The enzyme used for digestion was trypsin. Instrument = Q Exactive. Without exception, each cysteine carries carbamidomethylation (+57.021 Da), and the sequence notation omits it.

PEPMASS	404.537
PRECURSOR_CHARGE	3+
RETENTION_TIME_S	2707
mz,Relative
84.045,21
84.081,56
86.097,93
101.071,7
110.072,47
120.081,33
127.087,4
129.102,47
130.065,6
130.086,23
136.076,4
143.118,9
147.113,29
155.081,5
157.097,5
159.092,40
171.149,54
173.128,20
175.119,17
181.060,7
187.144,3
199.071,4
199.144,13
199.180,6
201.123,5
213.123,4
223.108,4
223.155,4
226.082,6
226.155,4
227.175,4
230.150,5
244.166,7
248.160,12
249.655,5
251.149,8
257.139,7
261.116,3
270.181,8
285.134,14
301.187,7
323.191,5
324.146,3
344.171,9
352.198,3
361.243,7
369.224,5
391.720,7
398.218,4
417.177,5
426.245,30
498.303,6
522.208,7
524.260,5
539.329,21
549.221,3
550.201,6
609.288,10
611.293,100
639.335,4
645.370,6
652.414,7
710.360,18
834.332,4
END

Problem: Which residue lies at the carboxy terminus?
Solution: Lysine, i.e. K.

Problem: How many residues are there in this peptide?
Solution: 9 amino acid residues.

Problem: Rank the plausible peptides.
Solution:
1. QDWHFHLTK | 0.99

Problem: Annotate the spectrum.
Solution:
ion	m/z
Imm-Q-NH3	84.045
Imm-K-NH3	84.081
Imm-L/I	86.097
a1	101.071
Imm-H	110.072
Imm-F	120.081
y1-H2O	129.102
y1-NH3	130.086
y1	147.113
Imm-W	159.092
b2-H2O	226.082
y2-H2O	230.150
y2	248.160
y4^2	249.655
y5^2	323.191
internal HLT	352.198
y3	361.243
y6^2	391.720
internal FHL	398.218
b6-H2O^2	417.177
y4	498.303
b4-H2O	549.221
b4-NH3	550.201
y5	645.370
b6-NH3	834.332